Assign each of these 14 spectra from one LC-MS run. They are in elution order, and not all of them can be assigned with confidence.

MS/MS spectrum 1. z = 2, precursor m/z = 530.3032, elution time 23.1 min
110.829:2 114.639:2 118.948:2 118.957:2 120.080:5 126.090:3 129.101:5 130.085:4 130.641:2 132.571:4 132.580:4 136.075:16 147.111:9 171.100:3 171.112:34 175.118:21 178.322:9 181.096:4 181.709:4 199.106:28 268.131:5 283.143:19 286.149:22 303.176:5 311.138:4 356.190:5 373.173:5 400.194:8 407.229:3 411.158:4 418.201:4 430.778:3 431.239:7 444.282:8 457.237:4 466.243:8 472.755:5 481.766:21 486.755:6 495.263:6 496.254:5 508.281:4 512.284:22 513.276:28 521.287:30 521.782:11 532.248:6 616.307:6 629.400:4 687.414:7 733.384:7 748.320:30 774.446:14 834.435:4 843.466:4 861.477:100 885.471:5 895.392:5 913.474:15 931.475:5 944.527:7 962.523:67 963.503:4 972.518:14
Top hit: none found

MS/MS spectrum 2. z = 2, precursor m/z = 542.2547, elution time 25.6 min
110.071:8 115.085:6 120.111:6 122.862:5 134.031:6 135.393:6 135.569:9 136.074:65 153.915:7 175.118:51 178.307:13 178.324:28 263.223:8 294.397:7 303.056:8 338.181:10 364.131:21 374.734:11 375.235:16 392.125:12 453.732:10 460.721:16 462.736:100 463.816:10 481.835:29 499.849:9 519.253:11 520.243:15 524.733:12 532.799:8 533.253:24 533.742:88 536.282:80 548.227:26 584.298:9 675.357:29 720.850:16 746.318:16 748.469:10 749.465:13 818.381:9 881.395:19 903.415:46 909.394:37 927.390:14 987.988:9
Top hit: YC[Nethylmaleimide]RPTYR
Probability: 0.90
Ions assigned:
m/z 175.118: y_1
m/z 338.181: y_2
m/z 536.282: y_4
m/z 460.721: y_6(2+)
m/z 392.125: b_2
m/z 548.227: b_3
m/z 746.318: b_5
m/z 909.394: b_6
m/z 519.253: y_4-NH3
m/z 675.357: y_5-NH3
m/z 903.415: y_6-NH3
m/z 364.131: a_2
m/z 881.395: a_6
m/z 533.253: precursor-H2O(2+)
m/z 533.742: precursor-NH3(2+)
m/z 136.074: imm Y

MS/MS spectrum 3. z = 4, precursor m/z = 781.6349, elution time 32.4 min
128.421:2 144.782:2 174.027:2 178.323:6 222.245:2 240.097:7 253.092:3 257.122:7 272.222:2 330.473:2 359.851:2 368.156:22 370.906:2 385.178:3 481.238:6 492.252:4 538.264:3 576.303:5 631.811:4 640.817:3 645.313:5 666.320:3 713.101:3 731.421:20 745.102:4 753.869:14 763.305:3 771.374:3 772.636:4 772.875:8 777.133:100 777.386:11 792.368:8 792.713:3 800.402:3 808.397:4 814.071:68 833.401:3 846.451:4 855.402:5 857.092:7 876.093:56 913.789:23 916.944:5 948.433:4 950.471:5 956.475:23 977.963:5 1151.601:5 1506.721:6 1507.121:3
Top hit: QQQLGEPPRQEPTQPEEPAHDPYAPRK
Probability: 0.90
Ions assigned:
m/z 731.421: y_6
m/z 846.451: y_7
m/z 492.252: y_8(2+)
m/z 1151.601: y_10
m/z 576.303: y_10(2+)
m/z 640.817: y_11(2+)
m/z 1506.721: y_13
m/z 753.869: y_13(2+)
m/z 916.944: y_16(2+)
m/z 814.071: y_21(3+)
m/z 857.092: y_22(3+)
m/z 876.093: y_23(3+)
m/z 913.789: y_24(3+)
m/z 956.475: y_25(3+)
m/z 257.122: b_2
m/z 385.178: b_3
m/z 631.811: y_11-H2O(2+)
m/z 240.097: b_2-NH3
m/z 368.156: b_3-NH3
m/z 481.238: b_4-NH3
m/z 538.264: b_5-NH3
m/z 666.320: b_6-H2O
m/z 800.402: b_14-H2O(2+)
m/z 977.963: b_17-H2O(2+)
m/z 777.133: precursor-H2O(4+)
m/z 777.386: precursor-NH3(4+)
m/z 253.092: internal HD

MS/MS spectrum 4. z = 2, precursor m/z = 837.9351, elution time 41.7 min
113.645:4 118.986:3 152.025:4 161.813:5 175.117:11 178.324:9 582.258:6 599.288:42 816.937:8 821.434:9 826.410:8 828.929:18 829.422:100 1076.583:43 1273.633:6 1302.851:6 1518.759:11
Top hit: RQQADQVYNLGINR
Probability: 0.90
Ions assigned:
m/z 175.117: y_1
m/z 1076.583: y_9
m/z 1518.759: y_13
m/z 599.288: b_5
m/z 826.410: b_7
m/z 1273.633: b_11
m/z 582.258: b_5-NH3
m/z 828.929: precursor-H2O(2+)
m/z 829.422: precursor-NH3(2+)

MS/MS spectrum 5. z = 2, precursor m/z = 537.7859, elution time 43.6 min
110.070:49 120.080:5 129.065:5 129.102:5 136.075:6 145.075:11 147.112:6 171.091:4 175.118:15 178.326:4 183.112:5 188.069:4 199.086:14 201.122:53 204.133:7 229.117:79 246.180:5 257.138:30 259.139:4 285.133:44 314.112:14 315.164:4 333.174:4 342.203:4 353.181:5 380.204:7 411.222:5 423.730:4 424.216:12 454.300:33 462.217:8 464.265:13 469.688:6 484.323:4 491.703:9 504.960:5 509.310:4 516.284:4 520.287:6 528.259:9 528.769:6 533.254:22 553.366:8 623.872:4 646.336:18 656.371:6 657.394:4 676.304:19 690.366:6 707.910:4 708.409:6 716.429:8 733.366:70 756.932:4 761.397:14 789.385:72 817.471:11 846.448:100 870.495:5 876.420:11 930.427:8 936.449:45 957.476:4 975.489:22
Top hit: VEISLAEEGK
Probability: 0.99
Ions assigned:
m/z 147.112: y_1
m/z 204.133: y_2
m/z 333.174: y_3
m/z 462.217: y_4
m/z 533.254: y_5
m/z 646.336: y_6
m/z 733.366: y_7
m/z 846.448: y_8
m/z 423.730: y_8(2+)
m/z 975.489: y_9
m/z 229.117: b_2
m/z 342.203: b_3
m/z 129.102: y_1-H2O
m/z 315.164: y_3-H2O
m/z 957.476: y_9-H2O
m/z 411.222: b_4-H2O
m/z 201.122: a_2

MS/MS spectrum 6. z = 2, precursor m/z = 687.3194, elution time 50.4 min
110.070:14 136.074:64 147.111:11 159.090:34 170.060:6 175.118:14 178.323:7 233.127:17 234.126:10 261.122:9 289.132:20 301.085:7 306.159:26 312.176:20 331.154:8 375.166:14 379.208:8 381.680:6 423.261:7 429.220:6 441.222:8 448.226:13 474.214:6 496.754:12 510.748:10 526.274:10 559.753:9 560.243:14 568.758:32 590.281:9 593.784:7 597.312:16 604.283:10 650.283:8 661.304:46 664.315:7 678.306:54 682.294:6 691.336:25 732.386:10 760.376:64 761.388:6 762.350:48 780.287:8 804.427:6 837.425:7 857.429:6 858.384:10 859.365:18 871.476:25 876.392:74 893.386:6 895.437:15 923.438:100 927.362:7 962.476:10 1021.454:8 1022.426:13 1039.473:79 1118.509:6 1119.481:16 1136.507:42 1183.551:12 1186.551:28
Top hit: unidentified

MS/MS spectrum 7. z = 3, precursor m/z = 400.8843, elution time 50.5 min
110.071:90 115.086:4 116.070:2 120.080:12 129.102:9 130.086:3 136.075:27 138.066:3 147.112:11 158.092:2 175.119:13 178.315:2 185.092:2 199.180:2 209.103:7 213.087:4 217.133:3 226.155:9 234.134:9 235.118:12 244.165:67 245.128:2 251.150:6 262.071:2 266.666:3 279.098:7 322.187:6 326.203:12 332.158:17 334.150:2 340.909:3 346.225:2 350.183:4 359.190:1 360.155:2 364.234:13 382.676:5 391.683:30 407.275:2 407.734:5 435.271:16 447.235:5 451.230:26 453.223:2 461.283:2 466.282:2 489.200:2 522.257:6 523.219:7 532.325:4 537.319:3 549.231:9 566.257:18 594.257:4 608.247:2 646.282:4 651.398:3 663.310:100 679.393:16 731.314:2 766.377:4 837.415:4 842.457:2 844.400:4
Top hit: LLHAPFYDPK
Probability: 0.99
Ions assigned:
m/z 147.112: y_1
m/z 244.165: y_2
m/z 359.190: y_3
m/z 522.257: y_4
m/z 766.377: y_6
m/z 837.415: y_7
m/z 364.234: b_3
m/z 435.271: b_4
m/z 532.325: b_5
m/z 266.666: b_5(2+)
m/z 679.393: b_6
m/z 842.457: b_7
m/z 129.102: y_1-H2O
m/z 130.086: y_1-NH3
m/z 226.155: y_2-H2O
m/z 346.225: b_3-H2O
m/z 199.180: a_2
m/z 407.275: a_4
m/z 651.398: a_6
m/z 185.092: internal DP-CO
m/z 209.103: internal HA
m/z 213.087: internal DP
m/z 217.133: internal PF-CO
m/z 245.128: internal PF
m/z 251.150: internal LH
m/z 279.098: internal YD
m/z 322.187: internal LHA
m/z 453.223: internal HAPF
m/z 523.219: internal PFYD
m/z 110.071: imm H
m/z 120.080: imm F
m/z 136.075: imm Y

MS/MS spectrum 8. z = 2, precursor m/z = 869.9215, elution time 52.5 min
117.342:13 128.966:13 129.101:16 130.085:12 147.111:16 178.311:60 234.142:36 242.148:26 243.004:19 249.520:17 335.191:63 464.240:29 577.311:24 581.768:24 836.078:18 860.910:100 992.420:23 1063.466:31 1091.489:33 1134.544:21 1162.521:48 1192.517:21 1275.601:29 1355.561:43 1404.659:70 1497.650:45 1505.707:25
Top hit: WRDEGGFGSVALETSK
Probability: 0.90
Ions assigned:
m/z 147.111: y_1
m/z 234.142: y_2
m/z 335.191: y_3
m/z 464.240: y_4
m/z 577.311: y_5
m/z 992.420: b_9
m/z 1091.489: b_10
m/z 1162.521: b_11
m/z 581.768: b_11(2+)
m/z 1275.601: b_12
m/z 1404.659: b_13
m/z 1505.707: b_14
m/z 129.101: y_1-H2O
m/z 130.085: y_1-NH3
m/z 860.910: precursor-H2O(2+)

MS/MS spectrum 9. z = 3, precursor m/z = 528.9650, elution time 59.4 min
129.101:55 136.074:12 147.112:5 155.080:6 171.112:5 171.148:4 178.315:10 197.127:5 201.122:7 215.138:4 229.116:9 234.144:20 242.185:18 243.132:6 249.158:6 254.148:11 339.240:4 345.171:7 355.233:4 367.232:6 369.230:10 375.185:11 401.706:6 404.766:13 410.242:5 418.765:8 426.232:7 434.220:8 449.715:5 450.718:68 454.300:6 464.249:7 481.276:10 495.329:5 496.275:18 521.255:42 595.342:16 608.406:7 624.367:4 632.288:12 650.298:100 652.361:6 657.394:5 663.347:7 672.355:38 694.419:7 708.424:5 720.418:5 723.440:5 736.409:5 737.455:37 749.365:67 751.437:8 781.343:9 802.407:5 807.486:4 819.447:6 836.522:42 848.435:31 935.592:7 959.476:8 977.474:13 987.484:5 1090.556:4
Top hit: no confident match

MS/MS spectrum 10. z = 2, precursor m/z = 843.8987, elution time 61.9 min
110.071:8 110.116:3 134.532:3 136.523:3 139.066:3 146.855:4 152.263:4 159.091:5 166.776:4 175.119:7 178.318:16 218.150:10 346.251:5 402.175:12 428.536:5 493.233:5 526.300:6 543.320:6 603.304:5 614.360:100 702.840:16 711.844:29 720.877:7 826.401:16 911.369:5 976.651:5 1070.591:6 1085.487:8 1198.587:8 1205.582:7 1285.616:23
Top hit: TYHSLC[Nethylmaleimide]PNEWIAK
Probability: 0.90
Ions assigned:
m/z 218.150: y_2
m/z 1085.487: y_8
m/z 1198.587: y_9
m/z 1285.616: y_10
m/z 711.844: y_11(2+)
m/z 402.175: b_3
m/z 702.840: y_11-H2O(2+)
m/z 110.071: imm H
m/z 159.091: imm W

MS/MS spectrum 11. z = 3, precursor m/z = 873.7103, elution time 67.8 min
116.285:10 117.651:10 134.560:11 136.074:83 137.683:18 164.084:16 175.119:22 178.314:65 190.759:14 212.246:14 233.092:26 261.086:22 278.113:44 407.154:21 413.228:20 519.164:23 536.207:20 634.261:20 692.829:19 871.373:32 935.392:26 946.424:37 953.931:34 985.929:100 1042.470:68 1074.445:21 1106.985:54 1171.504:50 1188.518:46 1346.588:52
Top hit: YNEELTQTFM[Oxidation]SANQC[Nethylmaleimide]TGFHTR
Probability: 0.99
Ions assigned:
m/z 175.119: y_1
m/z 413.228: y_3
m/z 946.424: y_7
m/z 1188.518: y_9
m/z 1346.588: y_11
m/z 871.373: y_14(2+)
m/z 935.392: y_15(2+)
m/z 985.929: y_16(2+)
m/z 1042.470: y_17(2+)
m/z 1106.985: y_18(2+)
m/z 1171.504: y_19(2+)
m/z 278.113: b_2
m/z 407.154: b_3
m/z 536.207: b_4
m/z 953.931: y_16-CH4SO(2+)
m/z 261.086: b_2-NH3
m/z 519.164: b_4-NH3
m/z 136.074: imm Y

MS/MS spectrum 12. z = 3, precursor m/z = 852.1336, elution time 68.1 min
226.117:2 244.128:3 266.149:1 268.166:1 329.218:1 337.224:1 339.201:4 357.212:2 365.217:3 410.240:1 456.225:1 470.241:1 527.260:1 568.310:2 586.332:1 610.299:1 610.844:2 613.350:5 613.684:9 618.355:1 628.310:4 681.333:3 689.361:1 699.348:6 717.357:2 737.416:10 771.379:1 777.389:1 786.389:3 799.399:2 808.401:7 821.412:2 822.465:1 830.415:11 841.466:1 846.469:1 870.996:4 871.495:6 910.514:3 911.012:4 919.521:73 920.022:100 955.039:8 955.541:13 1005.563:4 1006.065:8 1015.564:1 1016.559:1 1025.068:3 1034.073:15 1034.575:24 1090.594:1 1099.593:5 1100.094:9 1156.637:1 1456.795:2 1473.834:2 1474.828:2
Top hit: AATLMGTAPPAVPGVPGGAPVRPGLGSR
Probability: 0.90
Ions assigned:
m/z 586.332: y_6
m/z 610.844: y_13(2+)
m/z 1473.834: y_16
m/z 737.416: y_16(2+)
m/z 822.465: y_18(2+)
m/z 870.996: y_19(2+)
m/z 919.521: y_20(2+)
m/z 955.039: y_21(2+)
m/z 1005.563: y_22(2+)
m/z 1034.073: y_23(2+)
m/z 1099.593: y_24(2+)
m/z 244.128: b_3
m/z 357.212: b_4
m/z 717.357: b_8
m/z 1456.795: y_16-NH3
m/z 910.514: y_20-H2O(2+)
m/z 911.012: y_20-NH3(2+)
m/z 1090.594: y_24-H2O(2+)
m/z 226.117: b_3-H2O
m/z 339.201: b_4-H2O
m/z 470.241: b_5-H2O
m/z 527.260: b_6-H2O
m/z 628.310: b_7-H2O
m/z 699.348: b_8-H2O
m/z 329.218: a_4
m/z 689.361: a_8
m/z 266.149: internal APP
m/z 268.166: internal PAV
m/z 365.217: internal PPAV
m/z 871.495: y_19(2+) 13C
m/z 920.022: y_20(2+) 13C
m/z 955.541: y_21(2+) 13C
m/z 1006.065: y_22(2+) 13C
m/z 1034.575: y_23(2+) 13C
m/z 1100.094: y_24(2+) 13C
m/z 1474.828: y_16 13C

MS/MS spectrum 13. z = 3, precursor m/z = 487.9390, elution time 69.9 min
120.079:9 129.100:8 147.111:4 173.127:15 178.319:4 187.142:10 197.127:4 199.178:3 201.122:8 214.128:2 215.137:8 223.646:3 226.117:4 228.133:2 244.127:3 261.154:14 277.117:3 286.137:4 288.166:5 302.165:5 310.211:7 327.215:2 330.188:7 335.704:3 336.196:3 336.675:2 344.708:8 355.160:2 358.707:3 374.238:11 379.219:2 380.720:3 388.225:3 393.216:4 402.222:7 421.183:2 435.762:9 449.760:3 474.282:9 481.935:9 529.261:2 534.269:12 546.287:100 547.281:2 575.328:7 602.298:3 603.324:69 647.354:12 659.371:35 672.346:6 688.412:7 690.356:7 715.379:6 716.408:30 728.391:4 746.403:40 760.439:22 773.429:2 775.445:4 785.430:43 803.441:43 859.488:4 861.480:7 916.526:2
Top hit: GRIFELSLGDLNK
Probability: 0.99
Ions assigned:
m/z 147.111: y_1
m/z 261.154: y_2
m/z 374.238: y_3
m/z 546.287: y_5
m/z 659.371: y_6
m/z 330.188: y_6(2+)
m/z 746.403: y_7
m/z 859.488: y_8
m/z 214.128: b_2
m/z 327.215: b_3
m/z 474.282: b_4
m/z 603.324: b_5
m/z 302.165: b_5(2+)
m/z 716.408: b_6
m/z 358.707: b_6(2+)
m/z 803.441: b_7
m/z 402.222: b_7(2+)
m/z 916.526: b_8
m/z 129.100: y_1-H2O
m/z 244.127: y_2-NH3
m/z 529.261: y_5-NH3
m/z 728.391: y_7-H2O
m/z 785.430: b_7-H2O
m/z 393.216: b_7-H2O(2+)
m/z 449.760: b_8-H2O(2+)
m/z 575.328: a_5
m/z 688.412: a_6
m/z 775.445: a_7
m/z 481.935: precursor-H2O(3+)
m/z 173.127: internal LS-CO
m/z 201.122: internal LS
m/z 228.133: internal LN
m/z 277.117: internal FE
m/z 286.137: internal LGD
m/z 120.079: imm F

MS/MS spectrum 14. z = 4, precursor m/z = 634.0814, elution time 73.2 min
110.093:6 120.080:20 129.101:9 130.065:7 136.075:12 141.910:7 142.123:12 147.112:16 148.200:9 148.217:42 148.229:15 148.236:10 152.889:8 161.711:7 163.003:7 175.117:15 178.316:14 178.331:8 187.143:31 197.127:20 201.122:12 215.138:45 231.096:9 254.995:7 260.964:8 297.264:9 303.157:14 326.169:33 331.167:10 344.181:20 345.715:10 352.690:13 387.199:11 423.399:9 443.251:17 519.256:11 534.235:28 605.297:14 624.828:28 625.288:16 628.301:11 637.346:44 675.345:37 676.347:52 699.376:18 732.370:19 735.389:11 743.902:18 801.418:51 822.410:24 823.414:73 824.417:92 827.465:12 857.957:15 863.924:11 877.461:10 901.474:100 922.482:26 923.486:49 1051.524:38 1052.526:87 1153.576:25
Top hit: RETM[Oxidation]VVSIDNVFEGIKPENIAR
Probability: 0.90
Ions assigned:
m/z 175.117: y_1
m/z 699.376: y_6
m/z 827.465: y_7
m/z 637.346: y_11(2+)
m/z 743.902: y_13(2+)
m/z 801.418: y_14(2+)
m/z 857.957: y_15(2+)
m/z 901.474: y_16(2+)
m/z 387.199: b_3
m/z 534.235: b_4
m/z 732.370: b_6
m/z 735.389: y_13-NH3(2+)
m/z 120.080: imm F
Likely also present: LTEVFGVDWAK/2 at m/z 632.83, with y_1 147.112, b_2 215.138, b_3 344.181, b_4 443.251, y_4 519.256, y_6 675.345, y_7 822.410

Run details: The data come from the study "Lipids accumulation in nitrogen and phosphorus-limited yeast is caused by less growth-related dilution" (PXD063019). The study's record names Yarrowia lipolytica and Rhodotorula toruloides. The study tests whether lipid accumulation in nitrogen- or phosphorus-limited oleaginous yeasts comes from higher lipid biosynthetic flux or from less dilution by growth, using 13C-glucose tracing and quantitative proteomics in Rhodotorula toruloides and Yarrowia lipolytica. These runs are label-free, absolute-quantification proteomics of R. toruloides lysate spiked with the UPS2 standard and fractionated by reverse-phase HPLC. The sample: strain: IFO0880; material: cells; method: label-free data-dependent acquisition, Orbitrap Fusion Lumos. The digesting enzyme was trypsin. Peptides were fragmented with HCD.